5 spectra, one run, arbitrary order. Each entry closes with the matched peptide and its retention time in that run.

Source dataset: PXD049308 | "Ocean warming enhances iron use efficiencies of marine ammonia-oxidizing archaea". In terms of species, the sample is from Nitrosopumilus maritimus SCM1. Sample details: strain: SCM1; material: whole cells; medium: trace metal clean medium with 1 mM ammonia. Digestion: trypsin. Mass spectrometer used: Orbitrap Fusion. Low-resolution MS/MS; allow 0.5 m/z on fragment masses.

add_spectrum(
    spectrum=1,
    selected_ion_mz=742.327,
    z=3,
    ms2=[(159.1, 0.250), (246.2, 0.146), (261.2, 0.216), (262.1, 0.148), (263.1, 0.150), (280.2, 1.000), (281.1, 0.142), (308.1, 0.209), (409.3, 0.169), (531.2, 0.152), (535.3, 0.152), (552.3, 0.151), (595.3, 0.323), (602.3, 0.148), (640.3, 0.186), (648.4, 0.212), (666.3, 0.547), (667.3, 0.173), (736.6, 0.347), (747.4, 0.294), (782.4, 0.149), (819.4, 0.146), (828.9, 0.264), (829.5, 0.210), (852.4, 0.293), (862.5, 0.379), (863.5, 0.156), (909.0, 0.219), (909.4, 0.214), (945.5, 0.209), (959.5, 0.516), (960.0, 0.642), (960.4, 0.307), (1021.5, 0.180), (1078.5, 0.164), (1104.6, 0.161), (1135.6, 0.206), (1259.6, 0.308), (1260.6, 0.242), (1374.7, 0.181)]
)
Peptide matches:
- C[+57.0215]FTC[+57.0215]GNLIADKYDDYQNK [99%]
Interpreted peaks:
mz,ion
280.2,a2
959.5,y16++
736.6,prec-H2O+++
1259.6,y10
1260.6,y10 isotope
909.0,y15++
261.2,y2
308.1,b2
945.5,y7
640.3,y16+++
409.3,b3
535.3,y4-NH3
552.3,y4
782.4,y6
Elution time: 24.2 minutes

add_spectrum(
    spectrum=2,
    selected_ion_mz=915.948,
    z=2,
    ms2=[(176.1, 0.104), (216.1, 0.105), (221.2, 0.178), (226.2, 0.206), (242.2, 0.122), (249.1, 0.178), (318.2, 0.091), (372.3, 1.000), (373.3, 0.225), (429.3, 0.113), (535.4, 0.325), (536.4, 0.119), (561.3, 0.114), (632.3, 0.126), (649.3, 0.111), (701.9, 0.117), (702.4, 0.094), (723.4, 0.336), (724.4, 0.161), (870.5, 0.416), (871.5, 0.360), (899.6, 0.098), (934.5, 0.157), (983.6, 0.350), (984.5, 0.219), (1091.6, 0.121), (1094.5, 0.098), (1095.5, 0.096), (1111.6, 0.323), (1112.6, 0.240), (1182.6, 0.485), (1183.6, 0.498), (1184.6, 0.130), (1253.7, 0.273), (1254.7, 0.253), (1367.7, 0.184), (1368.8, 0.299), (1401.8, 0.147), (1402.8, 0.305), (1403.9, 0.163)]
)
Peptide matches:
- FTSQNAAQIFGMYPQK [99%]
Interpreted peaks:
mz,ion
372.3,y3
1182.6,y10
870.5,y7
983.6,y8
723.4,y6
535.4,y4
1111.6,y9
1253.7,y11
1254.7,y11 isotope
1112.6,y9 isotope
373.3,y3 isotope
984.5,y8 isotope
1367.7,y12
221.2,a2
249.1,b2
724.4,y6 isotope
632.3,b6-NH3
1091.6,b10-NH3
536.4,y4 isotope
561.3,b5-NH3
649.3,b6
1094.5,y9-NH3
702.4,b7-H2O
318.2,b3-H2O
Elution time: 33.9 minutes

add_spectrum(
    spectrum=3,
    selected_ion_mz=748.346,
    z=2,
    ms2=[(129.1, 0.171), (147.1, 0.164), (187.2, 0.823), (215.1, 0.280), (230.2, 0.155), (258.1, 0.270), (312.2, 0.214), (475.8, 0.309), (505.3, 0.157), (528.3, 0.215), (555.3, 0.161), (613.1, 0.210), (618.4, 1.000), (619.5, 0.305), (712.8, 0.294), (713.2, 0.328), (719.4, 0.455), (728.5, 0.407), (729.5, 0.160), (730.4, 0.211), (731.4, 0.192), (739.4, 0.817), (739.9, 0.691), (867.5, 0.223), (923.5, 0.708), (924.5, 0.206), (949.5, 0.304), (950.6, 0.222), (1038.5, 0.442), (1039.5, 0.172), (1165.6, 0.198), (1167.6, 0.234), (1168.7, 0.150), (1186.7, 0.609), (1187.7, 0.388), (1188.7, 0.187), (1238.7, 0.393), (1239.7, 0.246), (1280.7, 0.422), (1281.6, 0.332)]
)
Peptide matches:
- QEAEDGFTPFAQR [99%]
Interpreted peaks:
mz,ion
618.4,y5
739.4,prec-H2O++
923.5,y8
719.4,y6
1038.5,y9
1238.7,y11
619.5,y5 isotope
258.1,b2
1239.7,y11 isotope
1167.6,y10
312.2,b3-NH3
924.5,y8 isotope
1039.5,y9 isotope
555.3,b5-H2O
230.2,a2
1168.7,y10 isotope
Elution time: 24.1 minutes

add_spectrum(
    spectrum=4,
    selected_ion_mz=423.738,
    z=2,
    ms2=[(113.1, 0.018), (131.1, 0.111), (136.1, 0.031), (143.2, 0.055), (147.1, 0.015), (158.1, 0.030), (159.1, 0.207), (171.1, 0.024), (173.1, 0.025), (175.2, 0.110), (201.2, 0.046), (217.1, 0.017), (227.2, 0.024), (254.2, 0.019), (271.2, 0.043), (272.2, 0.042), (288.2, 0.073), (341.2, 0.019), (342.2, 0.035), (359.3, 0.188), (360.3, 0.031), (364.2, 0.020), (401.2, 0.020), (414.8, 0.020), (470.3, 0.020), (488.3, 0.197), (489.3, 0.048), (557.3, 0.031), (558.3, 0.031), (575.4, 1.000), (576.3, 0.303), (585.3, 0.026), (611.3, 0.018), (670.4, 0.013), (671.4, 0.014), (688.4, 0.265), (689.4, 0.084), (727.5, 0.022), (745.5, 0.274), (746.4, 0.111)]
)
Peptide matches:
- TGLSEALR [99%]
Interpreted peaks:
mz,ion
575.4,y5
576.3,y5 isotope
745.5,y7
688.4,y6
159.1,b2
488.3,y4
359.3,y3 or b4
131.1,a2
746.4,y7 isotope
175.2,y1
689.4,y6 isotope
489.3,y4 isotope
271.2,y2-NH3
272.2,b3
558.3,y5-NH3
557.3,y5-H2O
158.1,y1-NH3
727.5,y7-H2O
414.8,prec-H2O++
254.2,b3-H2O
670.4,y6-H2O
Elution time: 12.4 minutes

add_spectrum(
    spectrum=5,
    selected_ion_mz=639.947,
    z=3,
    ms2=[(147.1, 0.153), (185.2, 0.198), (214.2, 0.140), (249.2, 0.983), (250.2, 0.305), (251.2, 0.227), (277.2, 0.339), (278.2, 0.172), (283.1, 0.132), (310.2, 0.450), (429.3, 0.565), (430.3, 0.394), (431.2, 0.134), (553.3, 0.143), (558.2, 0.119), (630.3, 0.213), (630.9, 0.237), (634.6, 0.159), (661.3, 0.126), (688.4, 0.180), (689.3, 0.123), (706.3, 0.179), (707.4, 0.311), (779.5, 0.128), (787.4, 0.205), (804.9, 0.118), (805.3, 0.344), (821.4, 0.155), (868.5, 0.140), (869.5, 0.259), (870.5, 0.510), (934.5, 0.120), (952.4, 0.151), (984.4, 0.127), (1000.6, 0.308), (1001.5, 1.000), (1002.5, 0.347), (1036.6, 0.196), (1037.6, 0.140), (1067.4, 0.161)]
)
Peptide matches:
- HGDYFSYNLC[+57.0215]HVDYK [99%]
Interpreted peaks:
mz,ion
870.5,b7
310.2,y2 or b3
707.4,b6
821.4,y6
147.1,y1
984.4,b8
661.3,y5
934.5,y7
804.9,b13++ or y12++
Elution time: 27.8 minutes